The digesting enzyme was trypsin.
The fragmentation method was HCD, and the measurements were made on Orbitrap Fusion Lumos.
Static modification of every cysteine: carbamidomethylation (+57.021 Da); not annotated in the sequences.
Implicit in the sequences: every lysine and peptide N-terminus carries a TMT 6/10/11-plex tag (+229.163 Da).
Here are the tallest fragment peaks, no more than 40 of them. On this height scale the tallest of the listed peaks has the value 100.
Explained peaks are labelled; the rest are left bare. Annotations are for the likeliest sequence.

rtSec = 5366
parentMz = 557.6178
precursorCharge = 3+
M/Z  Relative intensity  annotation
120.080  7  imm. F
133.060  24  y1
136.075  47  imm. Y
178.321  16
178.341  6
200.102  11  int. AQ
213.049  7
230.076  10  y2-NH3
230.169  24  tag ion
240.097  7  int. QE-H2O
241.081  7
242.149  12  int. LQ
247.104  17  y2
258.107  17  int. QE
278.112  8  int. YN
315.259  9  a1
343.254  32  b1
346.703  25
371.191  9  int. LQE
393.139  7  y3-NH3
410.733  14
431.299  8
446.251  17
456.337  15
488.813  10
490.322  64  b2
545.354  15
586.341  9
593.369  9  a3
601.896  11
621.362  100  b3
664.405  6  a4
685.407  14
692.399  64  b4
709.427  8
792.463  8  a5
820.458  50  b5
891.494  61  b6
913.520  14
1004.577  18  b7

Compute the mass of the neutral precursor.
From (m/z − 1.00728) × 3 we get 1669.832 Da.

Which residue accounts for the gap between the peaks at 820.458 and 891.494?
The separation is 71.036, consistent with alanine (A) at residue mass 71.037.

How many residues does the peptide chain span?
It contains 12 residues.

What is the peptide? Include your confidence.
LFMAQALQEYNN
Confidence in the match: 0.99

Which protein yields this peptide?
Eukaryotic translation initiation factor 3 subunit H (EIF3H, O15372), residues 341 to 352.

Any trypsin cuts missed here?
It has none.

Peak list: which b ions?
b1, b2, b3, b4, b5, b6 and b7.